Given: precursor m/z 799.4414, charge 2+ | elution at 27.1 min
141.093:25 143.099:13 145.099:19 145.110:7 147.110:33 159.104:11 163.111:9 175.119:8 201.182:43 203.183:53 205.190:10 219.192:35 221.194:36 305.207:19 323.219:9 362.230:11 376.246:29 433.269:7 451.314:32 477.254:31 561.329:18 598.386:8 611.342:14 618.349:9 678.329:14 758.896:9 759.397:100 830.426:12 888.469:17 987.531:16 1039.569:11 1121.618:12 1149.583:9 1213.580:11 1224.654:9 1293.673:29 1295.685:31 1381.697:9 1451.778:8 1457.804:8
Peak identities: y1 = 451.314, y2 = 611.342, y8 = 1121.618, b1 = 362.230, b2 = 477.254, b5 = 678.329, b7 = 888.469, b8 = 987.531, cleaved tag = 305.207
Best hit: (itraq8)-GDGGSPLVC(cam)K(itraq8), very high
Mods: an iTRAQ 8-plex tag on the N-terminus, carbamidomethylation on C9 and an iTRAQ 8-plex tag on K10 | Chemical formula: C54[13C]14H116N18[15N]2O21S | Calculated monoisotopic mass: 1596.8755 Da | Error: -4.5 ppm | Matched intensity: 21% | Cleavages seen: 6 of 9 | From protein: Serine protease (C7M84_006352, A0A423TF87) | Taxon: Penaeus vannamei | Neutral mass: 1596.868 Da | Peptide ends: one end was not made by the enzyme | Order taken from the database: G3-S5, P6-L7

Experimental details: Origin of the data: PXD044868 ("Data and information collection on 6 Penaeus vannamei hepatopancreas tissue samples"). Biological source: Penaeus vannamei. Conditions of this sample: material: hepatopancreas; treatment: white spot syndrome virus infection; time: 12 h post infection. Protease used: trypsin. Tandem mass spectra were obtained on Q Exactive HF.